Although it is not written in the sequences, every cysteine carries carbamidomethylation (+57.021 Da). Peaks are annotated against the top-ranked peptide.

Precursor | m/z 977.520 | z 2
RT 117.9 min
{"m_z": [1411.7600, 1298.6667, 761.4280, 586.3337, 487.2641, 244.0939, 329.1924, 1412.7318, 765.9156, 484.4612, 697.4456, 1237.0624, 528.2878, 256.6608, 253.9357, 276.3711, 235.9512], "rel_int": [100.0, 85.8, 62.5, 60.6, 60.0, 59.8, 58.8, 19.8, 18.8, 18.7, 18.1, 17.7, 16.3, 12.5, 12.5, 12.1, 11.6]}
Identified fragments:
b2 244.09
y3 329.19
y5 487.26
y6 586.33
y13 1298.67
y14 1411.76
Best match: DQLSVLDNGVDIVVGTPGR [fairly confident, 90%]
Modifications: none
Formula: C83H140N24O30
Calculated mass: 1953.0167 Da
Protein match: ATP-dependent RNA helicase DDX1 (Ddx1, Q91VR5)
Position in protein: 331-349
Residues the ladder does not order: D1-Q2, L3-V5, D7-V13, G15-T16, P17-R19

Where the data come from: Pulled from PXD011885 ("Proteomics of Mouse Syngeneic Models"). The material is from Mus musculus. Sample details: strain: EL4; tumor type: T cell lymphoma; extract: membrane-enriched fraction. enzyme=trypsin. Note that the data were acquired on Q Exactive with HCD fragmentation.